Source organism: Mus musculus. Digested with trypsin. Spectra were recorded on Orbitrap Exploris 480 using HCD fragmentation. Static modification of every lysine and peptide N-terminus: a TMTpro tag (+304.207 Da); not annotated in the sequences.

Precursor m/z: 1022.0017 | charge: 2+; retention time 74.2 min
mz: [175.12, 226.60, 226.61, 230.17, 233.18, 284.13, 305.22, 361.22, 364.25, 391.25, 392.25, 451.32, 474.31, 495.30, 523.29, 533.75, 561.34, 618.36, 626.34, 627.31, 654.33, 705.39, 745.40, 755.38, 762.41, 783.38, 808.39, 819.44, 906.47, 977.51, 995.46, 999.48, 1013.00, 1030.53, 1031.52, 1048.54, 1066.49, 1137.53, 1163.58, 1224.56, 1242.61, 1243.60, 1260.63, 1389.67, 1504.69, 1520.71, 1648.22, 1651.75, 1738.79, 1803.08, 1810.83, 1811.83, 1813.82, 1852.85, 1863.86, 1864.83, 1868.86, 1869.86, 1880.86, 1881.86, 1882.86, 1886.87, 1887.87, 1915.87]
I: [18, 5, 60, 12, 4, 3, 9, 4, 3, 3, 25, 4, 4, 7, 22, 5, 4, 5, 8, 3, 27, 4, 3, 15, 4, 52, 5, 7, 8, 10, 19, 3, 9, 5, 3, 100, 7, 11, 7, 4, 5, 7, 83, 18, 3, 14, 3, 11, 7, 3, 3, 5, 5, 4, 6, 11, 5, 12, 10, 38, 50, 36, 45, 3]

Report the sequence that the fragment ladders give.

The uncharged mass of the precursor at m/z 1022.0017 (2+) is 2041.989 Da.

From the C-terminus, the y series, with water plus one proton (19.018) as its origin:
y1 175.12: +156.10 = R
y3 361.22: +186.10 = a gap that could be S + V
y4 474.31: +113.09 = L/I
y5 561.34: +87.03 = S
y6 618.36: +57.02 = G
y7 705.39: +87.03 = S
y8 762.41: +57.02 = G
y9 819.44: +57.03 = G
y10 906.47: +87.03 = S
y11 977.51: +71.04 = A
y12 1048.54: +71.03 = A
y13 1163.58: +115.04 = D
y14 1260.63: +97.05 = P
y15 1389.67: +129.04 = E
y16 1520.71: +131.04 = M
y17 1651.75: +131.04 = M
Last y ion to MH+: 391.25 = S with the terminal +304.21

Reading the b ions from the N-terminus, with a proton (1.007) as the start:
b1 392.25: +391.24 = S with the terminal +304.21
b2 523.29: +131.04 = M
b3 654.33: +131.04 = M
b4 783.38: +129.05 = E
b6 995.46: +212.08 = a gap that could be D + P
b7 1066.49: +71.03 = A
b8 1137.53: +71.04 = A
b9 1224.56: +87.03 = S

That gives SMMEPDAASGGSGSL[gap 186.10]R; these steps do not settle the rest. Mass does not tell L from I, so L stands for either.

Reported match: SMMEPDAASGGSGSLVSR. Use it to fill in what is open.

186.10: VS, 186.100 by calculation
The whole peptide comes to 2041.973 Da, against 2041.989 measured.

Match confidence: 99%
Fragment annotation: y1 at 175.12, y3 at 361.22, y4 at 474.31, y5 at 561.34, y6 at 618.36, y7 at 705.39, y8 at 762.41, y9 at 819.44, y10 at 906.47, y11 at 977.51, y12 at 1048.54, y13 at 1163.58, y14 at 1260.63, y15 at 1389.67, y16 at 1520.71, y17 at 1651.75, b1 at 392.25, b2 at 523.29, b3 at 654.33, b4 at 783.38, b6 at 995.46, b7 at 1066.49, b8 at 1137.53, b9 at 1224.56, y12-H2O at 1030.53, y12-NH3 at 1031.52, y14-H2O at 1242.61, y14-NH3 at 1243.60, a1 at 364.25, a2 at 495.30, a3 at 626.34, a4 at 755.38, p-H2O++ at 1013.00, PDA internal at 284.13, whole tag at 305.22